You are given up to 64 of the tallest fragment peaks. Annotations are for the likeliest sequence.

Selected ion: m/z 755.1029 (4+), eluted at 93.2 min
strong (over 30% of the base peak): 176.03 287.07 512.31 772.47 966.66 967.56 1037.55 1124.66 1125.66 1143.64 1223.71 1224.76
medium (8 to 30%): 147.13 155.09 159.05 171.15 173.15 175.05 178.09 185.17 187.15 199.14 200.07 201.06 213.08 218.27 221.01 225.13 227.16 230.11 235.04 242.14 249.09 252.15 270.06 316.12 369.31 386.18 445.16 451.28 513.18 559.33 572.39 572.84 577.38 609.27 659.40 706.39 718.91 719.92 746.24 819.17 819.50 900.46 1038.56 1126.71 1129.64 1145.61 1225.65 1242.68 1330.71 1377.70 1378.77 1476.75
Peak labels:
147.13	y1
218.27	y2
1143.64	y11
572.39	y11(2+)
1476.75	y14
213.08	b2
512.31	b5
659.40	b6
772.47	b7
900.46	b8
1129.64	b10
185.17	a2
1242.68	b11 or y12
513.18	b5 isotope
Peptide call: DPEGLFLQDNIVAEFSVDEN[Ammonia-loss]GHMSATAK
How sure: 30%
Neutral mass: 3016.382 Da

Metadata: Cleaved with trypsin. Precursors were fragmented using HCD. The fragment scans are low resolution (about ±0.5 m/z).